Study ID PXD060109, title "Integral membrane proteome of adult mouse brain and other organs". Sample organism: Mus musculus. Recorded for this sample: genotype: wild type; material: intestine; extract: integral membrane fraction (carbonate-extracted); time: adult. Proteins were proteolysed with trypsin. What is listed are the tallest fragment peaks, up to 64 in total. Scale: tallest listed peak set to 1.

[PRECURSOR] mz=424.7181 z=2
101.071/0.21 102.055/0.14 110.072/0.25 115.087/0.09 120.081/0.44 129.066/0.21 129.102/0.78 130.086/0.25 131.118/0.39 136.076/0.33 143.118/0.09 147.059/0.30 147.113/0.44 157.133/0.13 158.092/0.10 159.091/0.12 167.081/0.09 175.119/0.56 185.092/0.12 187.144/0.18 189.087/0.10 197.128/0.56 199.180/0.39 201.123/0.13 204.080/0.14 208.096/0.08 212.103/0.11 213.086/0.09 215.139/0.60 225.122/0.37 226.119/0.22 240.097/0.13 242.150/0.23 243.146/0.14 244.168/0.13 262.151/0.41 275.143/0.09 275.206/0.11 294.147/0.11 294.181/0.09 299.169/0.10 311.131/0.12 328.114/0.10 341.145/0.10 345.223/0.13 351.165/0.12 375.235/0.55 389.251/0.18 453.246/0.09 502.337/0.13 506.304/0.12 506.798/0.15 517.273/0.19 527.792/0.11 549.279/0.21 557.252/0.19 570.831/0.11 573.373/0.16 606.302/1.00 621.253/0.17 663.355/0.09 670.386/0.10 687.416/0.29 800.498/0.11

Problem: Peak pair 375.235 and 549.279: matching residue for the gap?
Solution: The residue mass of cysteine (C) with propionamide is 174.046, which matches the gap of 174.044.

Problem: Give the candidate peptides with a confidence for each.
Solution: ELGC[Propionamide]LSR
ID confidence: 90%

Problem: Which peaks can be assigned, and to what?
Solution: 175.119 [y1] | 262.151 [y2] | 375.235 [y3] | 549.279 [y4] | 275.143 [y4++] | 606.302 [y5] | 158.092 [y1-NH3] | 225.122 [b2-H2O] | 102.055 [a1] | 215.139 [a2]

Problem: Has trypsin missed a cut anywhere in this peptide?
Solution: None were missed.